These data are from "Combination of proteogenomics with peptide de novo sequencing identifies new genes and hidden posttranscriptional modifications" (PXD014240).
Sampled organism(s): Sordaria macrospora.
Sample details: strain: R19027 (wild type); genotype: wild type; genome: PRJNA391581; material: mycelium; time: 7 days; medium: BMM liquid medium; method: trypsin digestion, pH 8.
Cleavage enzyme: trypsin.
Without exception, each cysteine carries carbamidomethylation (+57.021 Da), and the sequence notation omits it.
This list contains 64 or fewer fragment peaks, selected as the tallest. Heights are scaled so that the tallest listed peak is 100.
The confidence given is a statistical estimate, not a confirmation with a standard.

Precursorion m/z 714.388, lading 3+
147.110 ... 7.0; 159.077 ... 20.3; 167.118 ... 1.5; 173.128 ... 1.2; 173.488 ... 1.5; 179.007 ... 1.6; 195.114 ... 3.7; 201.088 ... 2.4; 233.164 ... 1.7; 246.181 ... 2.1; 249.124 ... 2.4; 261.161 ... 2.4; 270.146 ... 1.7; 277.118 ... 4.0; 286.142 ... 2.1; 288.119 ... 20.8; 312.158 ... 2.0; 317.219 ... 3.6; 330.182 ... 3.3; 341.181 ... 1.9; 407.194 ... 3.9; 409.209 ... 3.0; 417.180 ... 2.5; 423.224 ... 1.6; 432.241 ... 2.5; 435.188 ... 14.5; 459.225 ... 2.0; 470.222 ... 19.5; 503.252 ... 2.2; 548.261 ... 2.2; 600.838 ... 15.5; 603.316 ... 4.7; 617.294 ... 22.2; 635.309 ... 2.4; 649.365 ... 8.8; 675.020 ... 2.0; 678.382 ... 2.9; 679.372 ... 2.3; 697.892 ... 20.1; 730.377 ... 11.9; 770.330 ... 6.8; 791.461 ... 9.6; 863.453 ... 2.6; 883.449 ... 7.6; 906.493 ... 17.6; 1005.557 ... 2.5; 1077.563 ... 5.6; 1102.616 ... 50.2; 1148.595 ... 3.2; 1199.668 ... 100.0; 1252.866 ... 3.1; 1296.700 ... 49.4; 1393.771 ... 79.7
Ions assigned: 147.110 = y1 +K; 246.181 = y2 +V; 317.219 = y3 +A; 432.241 = y4 +D; 678.382 = y6 +FV; 791.461 = y7 +L; 906.493 = y8 +D; 1005.557 = y9 +V; 1102.616 = y10 +P; 1199.668 = y11 +P; 1296.700 = y12 +P; 1393.771 = y13 +P; 159.077 = b2 +SA; 288.119 = b3 +E; 435.188 = b4 +F; 635.309 = b6 +IS; 417.180 = b4-H2O; 617.294 = b6-H2O; 730.377 = b7-H2O; 407.194 = a4; 167.118 = internal PP-CO; 195.114 = internal PP; 201.088 = internal AE; 233.164 = internal FI-CO; 249.124 = internal EF-CO; 261.161 = internal FI; 277.118 = internal EF; 286.142 = internal VDA; 312.158 = internal PVD; 409.209 = internal PPVD; 603.316 = internal PPPPVD
Proposed sequence: SAEFISIPPPPVDLFVDAVK, probability 99%
Modifications: none | Neutral mass: 2140.142 Da | Specificity: one end was not made by the enzyme | Stretches of unproven order: S1-A2, I5-S6, F15-V16